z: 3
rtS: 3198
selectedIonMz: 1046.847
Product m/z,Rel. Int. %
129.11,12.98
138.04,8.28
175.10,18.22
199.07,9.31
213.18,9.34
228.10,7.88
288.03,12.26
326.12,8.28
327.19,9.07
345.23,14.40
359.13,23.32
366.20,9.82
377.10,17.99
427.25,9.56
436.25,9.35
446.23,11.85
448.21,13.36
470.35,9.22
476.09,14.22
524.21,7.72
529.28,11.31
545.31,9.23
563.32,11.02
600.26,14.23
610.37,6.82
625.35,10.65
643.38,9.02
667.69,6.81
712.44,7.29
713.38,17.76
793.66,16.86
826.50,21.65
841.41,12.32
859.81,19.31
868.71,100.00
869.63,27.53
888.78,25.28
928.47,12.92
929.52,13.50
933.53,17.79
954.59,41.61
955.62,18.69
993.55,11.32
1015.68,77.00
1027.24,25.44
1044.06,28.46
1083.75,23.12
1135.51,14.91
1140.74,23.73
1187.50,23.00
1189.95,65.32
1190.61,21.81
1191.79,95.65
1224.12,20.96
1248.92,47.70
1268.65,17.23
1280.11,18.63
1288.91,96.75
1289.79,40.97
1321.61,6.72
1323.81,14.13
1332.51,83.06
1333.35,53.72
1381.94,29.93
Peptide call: MSSAVSPTPDITSEPPGYIYSSNFHAVKR
Confidence in the match: 99%
Runners-up: none in contention
Elemental formula: C139H212N36O45S; Theoretical neutral mass: 3137.5128 Da; Matched intensity: 50%; Backbone bonds with an ion: 13 of 28; Observed mass: 3137.519 Da
Fragment assignments: {"175.10": "y(1)+", "610.37": "y(5)+", "436.25": "y(7)++", "1321.61": "y(11)+", "868.71": "y(15)++", "1027.24": "y(18)++", "1083.75": "y(19)++", "1189.95": "y(21)++", "793.66": "y(21)+++", "1288.91": "y(23)++", "1332.51": "y(24)++", "888.78": "y(24)+++", "1381.94": "y(25)++", "377.10": "b(4)+", "476.09": "b(5)+", "563.32": "b(6)+", "1187.50": "b(12)+", "1191.79": "b(23)++", "1190.61": "y(10)-H2O+", "288.03": "b(3)-H2O+", "359.13": "b(4)-H2O+", "545.31": "b(6)-H2O+", "448.21": "a(5)+"}

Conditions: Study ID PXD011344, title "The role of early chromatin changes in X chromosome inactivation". The sample analysed here came from Mus musculus. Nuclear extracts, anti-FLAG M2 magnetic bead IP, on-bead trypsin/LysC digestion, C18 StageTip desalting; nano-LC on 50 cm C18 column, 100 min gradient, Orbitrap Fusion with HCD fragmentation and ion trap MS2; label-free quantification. Sample details: strain: TX1072 female embryonic stem cell line or derived clone; material: embryonic stem cell nuclear extract; extract: anti-FLAG immunoprecipitation, on-bead digest. Protein digestion was performed with trypsin. Instrument and fragmentation method: Orbitrap Fusion, HCD. The fragment scans are low resolution (about ±0.5 m/z).